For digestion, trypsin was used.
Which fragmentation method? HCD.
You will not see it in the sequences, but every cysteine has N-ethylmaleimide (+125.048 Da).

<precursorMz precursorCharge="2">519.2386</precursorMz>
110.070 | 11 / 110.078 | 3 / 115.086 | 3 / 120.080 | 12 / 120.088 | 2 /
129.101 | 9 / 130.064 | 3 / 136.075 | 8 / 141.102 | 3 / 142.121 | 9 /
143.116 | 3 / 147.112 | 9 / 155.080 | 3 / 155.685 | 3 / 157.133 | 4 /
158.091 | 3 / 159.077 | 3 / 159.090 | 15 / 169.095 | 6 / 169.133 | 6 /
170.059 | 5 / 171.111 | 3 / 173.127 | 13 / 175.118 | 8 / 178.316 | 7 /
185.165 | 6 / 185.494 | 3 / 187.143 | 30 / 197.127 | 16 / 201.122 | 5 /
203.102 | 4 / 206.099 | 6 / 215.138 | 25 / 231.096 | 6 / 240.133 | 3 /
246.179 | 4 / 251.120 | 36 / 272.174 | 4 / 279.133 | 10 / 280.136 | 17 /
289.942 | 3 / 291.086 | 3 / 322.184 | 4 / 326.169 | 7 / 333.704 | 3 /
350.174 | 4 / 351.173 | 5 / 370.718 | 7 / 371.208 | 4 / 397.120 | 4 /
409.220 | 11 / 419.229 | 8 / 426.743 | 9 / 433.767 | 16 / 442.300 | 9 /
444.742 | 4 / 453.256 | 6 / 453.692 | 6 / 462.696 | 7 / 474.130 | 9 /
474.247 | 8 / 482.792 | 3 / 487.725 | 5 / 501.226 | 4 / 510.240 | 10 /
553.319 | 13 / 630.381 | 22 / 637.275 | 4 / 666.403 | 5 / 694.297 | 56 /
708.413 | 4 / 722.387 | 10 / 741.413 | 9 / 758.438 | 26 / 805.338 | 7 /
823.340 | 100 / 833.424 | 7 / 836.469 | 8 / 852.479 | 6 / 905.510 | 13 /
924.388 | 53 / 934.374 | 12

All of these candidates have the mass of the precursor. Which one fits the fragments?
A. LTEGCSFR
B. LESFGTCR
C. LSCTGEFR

Chosen: A (LTEGCSFR). Matched b and y ions: 9 for A, 3 for B and 5 for C.

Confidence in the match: near certain
Ion assignments:
ion	m/z
y1 +R	175.12
y2 +F	322.18
y3 +S	409.22
y4 +C	637.28
y5 +G	694.30
y6 +E	823.34
y7 +T	924.39
y7^2+	462.70
b2 +LT	215.14
y1-NH3	158.09
y6-H2O	805.34
y7-H2O^2+	453.69
b2-H2O	197.13
b3-H2O	326.17
a2	187.14
p-H2O^2+	510.24
internal TE-CO	203.10
internal TE	231.10
imm. F	120.08